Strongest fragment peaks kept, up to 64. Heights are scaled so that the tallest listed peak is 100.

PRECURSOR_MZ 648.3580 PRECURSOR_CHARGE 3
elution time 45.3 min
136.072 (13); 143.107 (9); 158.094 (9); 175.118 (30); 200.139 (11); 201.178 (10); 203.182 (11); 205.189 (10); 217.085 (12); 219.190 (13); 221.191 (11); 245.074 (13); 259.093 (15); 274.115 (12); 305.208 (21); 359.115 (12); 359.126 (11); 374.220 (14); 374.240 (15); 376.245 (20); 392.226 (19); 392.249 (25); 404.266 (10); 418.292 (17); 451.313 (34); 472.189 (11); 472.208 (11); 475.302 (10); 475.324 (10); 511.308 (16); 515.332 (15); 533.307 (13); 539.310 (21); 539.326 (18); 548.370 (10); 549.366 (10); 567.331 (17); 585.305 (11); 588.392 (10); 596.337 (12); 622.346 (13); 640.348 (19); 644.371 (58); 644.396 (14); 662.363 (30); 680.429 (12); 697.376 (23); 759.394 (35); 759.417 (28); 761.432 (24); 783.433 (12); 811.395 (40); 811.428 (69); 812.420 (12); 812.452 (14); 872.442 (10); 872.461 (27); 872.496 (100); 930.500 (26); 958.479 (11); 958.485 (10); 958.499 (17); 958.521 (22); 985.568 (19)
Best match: (+304.21)-SFTGNFIIDENILR
Confidence in the match: 99%
Next best: none
Calculated mass: 1942.0467 Da | Precursor mass error: +2.8 ppm | Explained intensity: 42% | Cleavages seen: 11 of 13 | Protein: Hydroxysteroid dehydrogenase-like protein 2 (HSDL2, A0ABI7WWQ2) | Location: 239-252 | Taxon: Felis catus | Observed mass: 1942.052 Da | Order not shown by the fragments: N11-L13
Explained peaks:
136.072 (13) (?); 143.107 (9) (?); 158.094 (9) (y1-NH3); 175.118 (30) (y1); 200.139 (11) (?); 201.178 (10) (?); 203.182 (11) (?); 205.189 (10) (?); 217.085 (12) (?); 219.190 (13) (?); 221.191 (11) (?); 245.074 (13) (?); 259.093 (15) (?); 274.115 (12) (?); 305.208 (21) (?); 359.115 (12) (?); 359.126 (11) (?); 374.220 (14) (?); 374.240 (15) (?); 376.245 (20) (?); 392.226 (19) (?); 392.249 (25) (b1); 404.266 (10) (?); 418.292 (17) (?); 451.313 (34) (?); 472.189 (11) (?); 472.208 (11) (?); 475.302 (10) (?); 475.324 (10) (?); 511.308 (16) (a2); 515.332 (15) (y4); 533.307 (13) (?); 539.310 (21) (b2); 539.326 (18) (?); 548.370 (10) (?); 549.366 (10) (?); 567.331 (17) (?); 585.305 (11) (?); 588.392 (10) (?); 596.337 (12) (?); 622.346 (13) (b3-H2O); 640.348 (19) (b3); 644.371 (58) (y5); 644.396 (14) (?); 662.363 (30) (?); 680.429 (12) (?); 697.376 (23) (b4); 759.394 (35) (y6); 759.417 (28) (?); 761.432 (24) (?); 783.433 (12) (a5); 811.395 (40) (?); 811.428 (69) (b5); 812.420 (12) (?); 812.452 (14) (?); 872.442 (10) (?); 872.461 (27) (?); 872.496 (100) (y7); 930.500 (26) (a6); 958.479 (11) (?); 958.485 (10) (?); 958.499 (17) (b6); 958.521 (22) (?); 985.568 (19) (y8)

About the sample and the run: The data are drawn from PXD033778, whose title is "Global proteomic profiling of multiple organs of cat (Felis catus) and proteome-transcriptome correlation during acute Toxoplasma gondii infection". Species: Felis catus. The sample: time: 7 days post-infection. Proteins were subjected to digestion with trypsin. MS instrument: TripleTOF 5600.